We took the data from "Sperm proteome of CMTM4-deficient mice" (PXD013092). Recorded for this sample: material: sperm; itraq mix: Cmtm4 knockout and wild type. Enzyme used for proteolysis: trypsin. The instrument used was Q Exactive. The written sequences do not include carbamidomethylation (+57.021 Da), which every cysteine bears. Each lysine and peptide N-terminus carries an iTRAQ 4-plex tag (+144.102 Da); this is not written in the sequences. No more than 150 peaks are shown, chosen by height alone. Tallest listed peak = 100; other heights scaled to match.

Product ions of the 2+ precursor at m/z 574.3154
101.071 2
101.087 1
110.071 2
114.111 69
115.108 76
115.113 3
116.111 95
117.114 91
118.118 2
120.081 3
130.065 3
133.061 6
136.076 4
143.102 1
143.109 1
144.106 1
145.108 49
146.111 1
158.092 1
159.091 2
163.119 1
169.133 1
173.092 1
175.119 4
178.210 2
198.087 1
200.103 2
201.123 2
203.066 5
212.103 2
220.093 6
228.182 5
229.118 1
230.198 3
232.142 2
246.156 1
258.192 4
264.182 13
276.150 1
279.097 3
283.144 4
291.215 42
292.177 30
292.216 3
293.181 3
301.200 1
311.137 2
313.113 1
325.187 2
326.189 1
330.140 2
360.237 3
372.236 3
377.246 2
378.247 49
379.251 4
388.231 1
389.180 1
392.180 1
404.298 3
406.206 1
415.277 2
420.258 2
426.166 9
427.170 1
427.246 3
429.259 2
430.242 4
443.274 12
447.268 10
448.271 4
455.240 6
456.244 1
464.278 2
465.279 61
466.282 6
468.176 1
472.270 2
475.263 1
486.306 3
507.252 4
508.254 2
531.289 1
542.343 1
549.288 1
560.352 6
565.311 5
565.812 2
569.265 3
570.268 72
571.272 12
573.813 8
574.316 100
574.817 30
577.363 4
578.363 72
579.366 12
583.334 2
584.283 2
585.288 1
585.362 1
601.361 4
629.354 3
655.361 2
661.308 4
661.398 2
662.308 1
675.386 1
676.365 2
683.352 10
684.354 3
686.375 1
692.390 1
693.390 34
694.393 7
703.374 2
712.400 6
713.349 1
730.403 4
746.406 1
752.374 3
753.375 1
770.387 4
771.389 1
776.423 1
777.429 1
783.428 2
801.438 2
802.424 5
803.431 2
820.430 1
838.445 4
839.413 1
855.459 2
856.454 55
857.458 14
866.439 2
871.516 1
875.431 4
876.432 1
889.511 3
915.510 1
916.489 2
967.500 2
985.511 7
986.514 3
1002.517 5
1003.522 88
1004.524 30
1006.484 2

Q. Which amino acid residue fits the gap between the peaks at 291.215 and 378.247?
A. For a gap of 87.032, the match is serine (S), with residue mass 87.032.

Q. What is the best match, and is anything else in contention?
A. FYDLSSK (99%)

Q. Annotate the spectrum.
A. 291.215 = y1, 378.247 = y2, 465.279 = y3, 578.363 = y4, 693.390 = y5, 856.454 = y6, 292.177 = b1, 455.240 = b2, 570.268 = b3, 683.352 = b4, 770.387 = b5, 360.237 = y2-H2O, 447.268 = y3-H2O, 560.352 = y4-H2O, 675.386 = y5-H2O, 676.365 = y5-NH3, 838.445 = y6-H2O, 752.374 = b5-H2O, 839.413 = b6-H2O, 264.182 = a1, 427.246 = a2, 655.361 = a4, 565.311 = prec-H2O++, 574.316 = prec++, 201.123 = internal-LS, 229.118 = internal-DL, 279.097 = internal-YD, 392.180 = internal-YDL, 120.081 = imm(F), 136.076 = imm(Y), 145.108 = intact tag, 114.111 = reporter ion, 115.108 = reporter ion, 115.113 = reporter ion, 116.111 = reporter ion, 117.114 = reporter ion, 118.118 = reporter ion iso1, 146.111 = intact tag iso1, 292.216 = y1 iso1, 293.181 = b1 iso1, 379.251 = y2 iso1, 448.271 = y3-H2O iso1, 456.244 = b2 iso1, 466.282 = y3 iso1, 565.812 = prec-H2O++ iso1, 571.272 = b3 iso1, 574.817 = prec++ iso1, 579.366 = y4 iso1, 684.354 = b4 iso1, 694.393 = y5 iso1, 753.375 = b5-H2O iso1, 771.389 = b5 iso1, 857.458 = y6 iso1

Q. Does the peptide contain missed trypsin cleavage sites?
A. No.

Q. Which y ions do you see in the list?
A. y1, y2, y3, y4, y5 and y6.

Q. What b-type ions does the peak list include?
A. b1, b2, b3, b4 and b5.

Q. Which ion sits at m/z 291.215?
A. m/z 291.215 = y1; the last residue (K), charge 1+.